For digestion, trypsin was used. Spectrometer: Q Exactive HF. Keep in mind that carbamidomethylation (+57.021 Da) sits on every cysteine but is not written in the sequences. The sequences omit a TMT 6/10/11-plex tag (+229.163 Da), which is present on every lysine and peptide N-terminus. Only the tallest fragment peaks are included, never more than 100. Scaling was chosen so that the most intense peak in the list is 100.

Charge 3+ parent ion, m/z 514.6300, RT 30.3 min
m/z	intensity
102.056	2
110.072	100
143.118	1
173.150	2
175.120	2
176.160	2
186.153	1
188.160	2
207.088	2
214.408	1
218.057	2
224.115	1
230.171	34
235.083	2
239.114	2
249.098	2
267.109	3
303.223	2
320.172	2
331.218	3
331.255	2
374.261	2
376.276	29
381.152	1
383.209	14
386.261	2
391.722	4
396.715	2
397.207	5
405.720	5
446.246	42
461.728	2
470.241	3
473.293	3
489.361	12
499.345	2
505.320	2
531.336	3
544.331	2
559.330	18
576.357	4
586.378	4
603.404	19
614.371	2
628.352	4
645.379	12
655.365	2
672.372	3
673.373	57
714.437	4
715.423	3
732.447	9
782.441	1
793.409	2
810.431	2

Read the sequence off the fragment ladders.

The precursor at m/z 514.6300 with charge 3+ has a neutral mass of 1540.868 Da.

y series, C-terminal end first, starting from the mass of water plus a proton (19.018):
y1 376.276: +357.258 = K(+229.16)
y2 489.361: +113.085 = L/I
y3 603.404: +114.043 = N
y4 732.447: +129.043 = E
Remaining mass between the last y ion and MH+: 809.43 = residues not identified by this step

Series: b; read from: N-terminus; start: a proton (1.007):
b1 331.218: +330.211 = T with the terminal +229.16
b2 446.246: +115.028 = D
b3 559.330: +113.084 = L/I
b4 673.373: +114.043 = N
b5 810.431: +137.058 = H

The peptide comes out as TDLNHENLK, calculated mass 1540.862 Da. The mass differences alone cannot distinguish L from I.

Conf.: 99%
Labelled peaks:
imm(E): 102.056
imm(H): 110.072
tag ion: 230.171
internal HE-CO: 239.114
internal HE-H2O: 249.098
internal HE: 267.109
a(1): 303.223
b(1): 331.218
y(1): 376.276
internal NHE: 381.152
b(5)-H2O^2: 396.715
b(5)-NH3^2: 397.207
b(5)^2: 405.720
b(2): 446.246
b(6)-NH3^2: 461.728
b(6)^2: 470.241
y(2): 489.361
a(3): 531.336
b(3): 559.330
y(3)-NH3: 586.378
y(3): 603.404
a(4): 645.379
b(4)-H2O: 655.365
b(4): 673.373
y(4)-H2O: 714.437
y(4)-NH3: 715.423
y(4): 732.447
a(5): 782.441
b(5)-NH3: 793.409
b(5): 810.431